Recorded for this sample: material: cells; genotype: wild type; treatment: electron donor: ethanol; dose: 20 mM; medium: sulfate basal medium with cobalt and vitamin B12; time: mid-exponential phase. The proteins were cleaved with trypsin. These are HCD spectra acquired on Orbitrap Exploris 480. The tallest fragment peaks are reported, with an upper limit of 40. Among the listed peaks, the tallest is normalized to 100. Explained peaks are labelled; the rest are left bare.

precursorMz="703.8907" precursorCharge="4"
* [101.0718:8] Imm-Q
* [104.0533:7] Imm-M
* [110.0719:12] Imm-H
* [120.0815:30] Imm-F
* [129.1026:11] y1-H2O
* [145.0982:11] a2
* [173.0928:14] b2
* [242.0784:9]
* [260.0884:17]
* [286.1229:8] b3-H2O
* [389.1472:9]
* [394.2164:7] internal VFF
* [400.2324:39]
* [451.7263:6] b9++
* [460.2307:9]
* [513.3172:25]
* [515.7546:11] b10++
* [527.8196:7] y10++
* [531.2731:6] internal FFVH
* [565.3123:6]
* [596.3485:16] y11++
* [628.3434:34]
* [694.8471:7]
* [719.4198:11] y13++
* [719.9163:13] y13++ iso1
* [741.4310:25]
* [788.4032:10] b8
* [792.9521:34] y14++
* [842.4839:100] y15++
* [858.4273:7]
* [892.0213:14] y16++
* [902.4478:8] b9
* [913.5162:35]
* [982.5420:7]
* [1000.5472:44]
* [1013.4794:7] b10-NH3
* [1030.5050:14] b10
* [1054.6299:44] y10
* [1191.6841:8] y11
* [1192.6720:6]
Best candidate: ATMVKDAANQVVFFVHPAANKIEIAK
Confidence in the match: probable, 90%
Calculated mass: 2811.5106 Da
Precursor error: +8.2 ppm
Share of listed intensity explained: 60%
Bond coverage: 9 of 25
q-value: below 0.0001
Protein: Large ribosomal subunit protein uL23 (rplW, A0A4P6HMM8)
Precursor neutral mass: 2811.534 Da
Likely interfering peptide: DGSFSATLDLPAGR, charge 2, m/z 703.85; its peaks: b3 at 260.0884, y4 at 400.2324, y5 at 513.3172, y6 at 628.3434, y7 at 741.4310, y9 at 913.5162, y10 at 1000.5472